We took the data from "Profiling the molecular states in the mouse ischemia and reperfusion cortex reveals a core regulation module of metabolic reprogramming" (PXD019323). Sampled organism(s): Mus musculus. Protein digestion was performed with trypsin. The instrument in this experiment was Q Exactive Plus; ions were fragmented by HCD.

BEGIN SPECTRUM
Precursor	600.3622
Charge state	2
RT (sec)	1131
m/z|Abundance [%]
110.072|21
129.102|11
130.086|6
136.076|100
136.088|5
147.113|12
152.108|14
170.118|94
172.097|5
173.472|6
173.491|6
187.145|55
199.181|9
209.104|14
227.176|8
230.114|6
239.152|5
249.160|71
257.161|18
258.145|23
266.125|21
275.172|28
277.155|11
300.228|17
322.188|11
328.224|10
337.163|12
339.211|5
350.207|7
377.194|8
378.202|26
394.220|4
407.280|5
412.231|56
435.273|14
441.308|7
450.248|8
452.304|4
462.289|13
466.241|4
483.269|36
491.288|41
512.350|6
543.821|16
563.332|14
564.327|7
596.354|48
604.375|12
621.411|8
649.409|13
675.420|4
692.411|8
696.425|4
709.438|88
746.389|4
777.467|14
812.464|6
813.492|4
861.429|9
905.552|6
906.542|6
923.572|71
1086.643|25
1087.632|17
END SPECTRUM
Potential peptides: {"IYK(hib)LLAHQK": 0.90}
Monoisotopic mass: 1198.7074 Da
Matched intensity: 73%
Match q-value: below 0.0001
Taxon: Mus musculus
Measured neutral mass: 1198.710 Da
Explained peaks: 147.11 y1 | 275.17 y2 | 412.23 y3 | 483.27 y4 | 596.35 y5 | 709.44 y6 | 923.57 y7 | 462.29 y7^2+ | 1086.64 y8 | 543.82 y8^2+ | 277.16 b2 | 491.29 b3 | 604.38 b4 | 129.10 y1-H2O | 130.09 y1-NH3 | 257.16 y2-H2O | 258.15 y2-NH3 | 394.22 y3-H2O | 466.24 y4-NH3 | 692.41 y6-NH3 | 906.54 y7-NH3 | 249.16 a2 | 199.18 internal LL-CO | 209.10 internal AH | 227.18 internal LL | 266.13 internal HQ | 300.23 internal K(hib)L-CO | 322.19 internal LAH | 328.22 internal K(hib)L | 337.16 internal AHQ | 350.21 internal YK(hib)-CO | 378.20 internal YK(hib) | 435.27 internal LLAH | 441.31 internal K(hib)LL | 450.25 internal LAHQ | 110.07 immonium H | 136.08 immonium Y